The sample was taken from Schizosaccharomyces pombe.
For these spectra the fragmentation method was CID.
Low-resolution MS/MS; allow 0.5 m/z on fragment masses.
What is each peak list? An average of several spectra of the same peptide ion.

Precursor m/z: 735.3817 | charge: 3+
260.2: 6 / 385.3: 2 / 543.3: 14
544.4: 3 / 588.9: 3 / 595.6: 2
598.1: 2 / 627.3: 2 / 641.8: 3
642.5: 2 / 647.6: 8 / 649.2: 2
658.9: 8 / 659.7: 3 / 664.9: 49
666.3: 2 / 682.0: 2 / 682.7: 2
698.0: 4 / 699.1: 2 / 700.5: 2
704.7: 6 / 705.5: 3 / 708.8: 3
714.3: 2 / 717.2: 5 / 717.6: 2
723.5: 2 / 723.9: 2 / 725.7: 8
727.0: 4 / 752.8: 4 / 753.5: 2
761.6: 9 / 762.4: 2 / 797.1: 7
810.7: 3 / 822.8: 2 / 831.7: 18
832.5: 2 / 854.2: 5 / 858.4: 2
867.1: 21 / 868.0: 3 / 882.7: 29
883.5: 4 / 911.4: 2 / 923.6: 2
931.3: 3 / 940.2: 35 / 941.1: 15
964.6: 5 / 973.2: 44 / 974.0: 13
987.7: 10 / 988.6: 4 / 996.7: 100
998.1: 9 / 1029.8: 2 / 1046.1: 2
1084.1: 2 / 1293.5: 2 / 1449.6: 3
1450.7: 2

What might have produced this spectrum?
LVIDGNAIDVHNERDPADIK
Est. probability: 99%

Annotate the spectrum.
260.2 [y2] | 543.3 [y5] | 598.1 [y10(2+)] | 647.6 [y11(2+)] | 704.7 [y12(2+)] | 761.6 [y13(2+)] | 797.1 [y14(2+)] | 854.2 [y15(2+)] | 882.7 [y16(2+)] | 940.2 [y17(2+)] | 996.7 [y18(2+)] | 664.9 [y18(3+)] | 1046.1 [y19(2+)] | 911.4 [b9] | 831.7 [b15(2+)] | 973.2 [b18(2+)] | 1029.8 [b19(2+)] | 987.7 [y18-18(2+)] | 666.3 [b7-17] | 544.4 [y5 13C]

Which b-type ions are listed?
b9, b15, b18 and b19.